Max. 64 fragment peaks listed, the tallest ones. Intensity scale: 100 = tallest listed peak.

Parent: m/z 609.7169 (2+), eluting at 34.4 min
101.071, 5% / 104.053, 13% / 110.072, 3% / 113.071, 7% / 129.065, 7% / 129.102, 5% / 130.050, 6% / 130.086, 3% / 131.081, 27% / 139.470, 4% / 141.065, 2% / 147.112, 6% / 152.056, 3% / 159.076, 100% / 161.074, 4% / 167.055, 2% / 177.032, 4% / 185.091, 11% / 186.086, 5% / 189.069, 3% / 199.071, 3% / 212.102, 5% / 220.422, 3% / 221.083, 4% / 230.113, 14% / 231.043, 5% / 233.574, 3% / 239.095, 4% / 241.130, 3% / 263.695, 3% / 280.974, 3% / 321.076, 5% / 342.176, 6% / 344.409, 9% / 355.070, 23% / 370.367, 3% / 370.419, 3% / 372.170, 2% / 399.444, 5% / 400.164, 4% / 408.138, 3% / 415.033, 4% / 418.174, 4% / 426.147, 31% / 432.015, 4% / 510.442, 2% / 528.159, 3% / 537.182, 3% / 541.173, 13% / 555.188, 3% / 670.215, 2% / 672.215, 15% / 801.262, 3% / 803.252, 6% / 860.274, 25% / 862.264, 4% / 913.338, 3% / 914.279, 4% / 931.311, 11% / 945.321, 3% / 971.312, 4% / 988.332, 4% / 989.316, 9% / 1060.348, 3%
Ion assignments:
- y1 +K, 147.112
- y2 +C[Glutathione], 555.188
- y3 +D, 670.215
- y4 +M, 801.262
- y6 +GM, 989.316
- y7 +A, 1060.348
- b2 +TG, 159.076
- b3 +A, 230.113
- b5 +GM, 418.174
- y1-H2O, 129.102
- y1-NH3, 130.086
- y5-H2O, 914.279
- y6-H2O, 971.312
- b2-H2O, 141.065
- b3-H2O, 212.102
- b5-H2O, 400.164
- a2, 131.081
- internal GA-CO, 101.071
- internal GA, 129.065
- internal GM-CO, 161.074
- internal GAG, 186.086
- internal GM, 189.069
- Imm-M, 104.053
Shortlist:
1. TGAGMMDC[Glutathione]K (confidence 90%)
Modified residues: glutathionylation on C8
Elemental formula: C44H75N13O19S4
Theoretical neutral mass: 1217.4185 Da
Error: +0.6 ppm
Matched intensity: 48%
Protein match: Elongation factor Ts (tsf, P0A6P3)
Position in protein: 16-24
Precursor neutral mass: 1217.419 Da
Residues whose order the peaks leave open: T1-G2, G4-M5

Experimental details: The proteins had been digested by trypsin. For these measurements the instrument was Q Exactive.